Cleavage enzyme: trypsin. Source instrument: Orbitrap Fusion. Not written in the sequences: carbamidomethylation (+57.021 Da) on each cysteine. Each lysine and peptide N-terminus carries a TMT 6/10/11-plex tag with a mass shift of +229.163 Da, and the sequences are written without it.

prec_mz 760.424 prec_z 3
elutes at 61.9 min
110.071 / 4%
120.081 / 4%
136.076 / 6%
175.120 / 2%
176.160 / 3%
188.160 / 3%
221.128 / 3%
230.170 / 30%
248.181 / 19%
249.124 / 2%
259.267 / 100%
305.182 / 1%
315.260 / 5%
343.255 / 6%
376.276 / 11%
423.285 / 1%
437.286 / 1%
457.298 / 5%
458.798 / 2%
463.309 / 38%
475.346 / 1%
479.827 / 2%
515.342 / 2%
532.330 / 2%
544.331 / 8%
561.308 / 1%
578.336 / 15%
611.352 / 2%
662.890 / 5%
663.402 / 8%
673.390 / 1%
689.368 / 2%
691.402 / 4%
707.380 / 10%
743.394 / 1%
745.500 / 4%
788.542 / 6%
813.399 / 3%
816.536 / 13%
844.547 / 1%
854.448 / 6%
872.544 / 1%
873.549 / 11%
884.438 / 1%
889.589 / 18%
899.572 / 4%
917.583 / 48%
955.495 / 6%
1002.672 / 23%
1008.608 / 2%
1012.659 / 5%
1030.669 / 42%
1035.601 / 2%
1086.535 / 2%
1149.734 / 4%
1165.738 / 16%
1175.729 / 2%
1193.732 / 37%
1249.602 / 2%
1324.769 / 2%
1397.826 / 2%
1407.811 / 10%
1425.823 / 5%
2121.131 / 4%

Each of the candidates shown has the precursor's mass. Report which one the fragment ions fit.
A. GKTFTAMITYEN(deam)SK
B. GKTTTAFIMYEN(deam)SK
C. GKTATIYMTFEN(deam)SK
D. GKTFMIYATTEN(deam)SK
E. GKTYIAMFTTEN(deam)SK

C, peptide GKTATIYMTFEN(deam)SK. Count the b and y ions that match: 5 for A, 5 for B, 16 for C, 5 for D and 5 for E.

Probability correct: 99%
Fragment annotation:
  120.081 imm. F
  136.076 imm. Y
  221.128 internal TF-CO
  230.170 cleaved tag
  249.124 internal TF
  376.276 y1
  463.309 y2
  561.308 y3-NH3
  578.336 y3
  662.890 b8++
  689.368 y4-H2O
  707.380 y4
  745.500 b3
  788.542 a4
  816.536 b4
  854.448 y5
  889.589 a5
  899.572 b5-H2O
  917.583 b5
  955.495 y6
  1002.672 a6
  1012.659 b6-H2O
  1030.669 b6
  1086.535 y7
  1165.738 a7
  1175.729 b7-H2O
  1193.732 b7
  1249.602 y8
  1324.769 b8
  1397.826 a9
  1407.811 b9-H2O
  1425.823 b9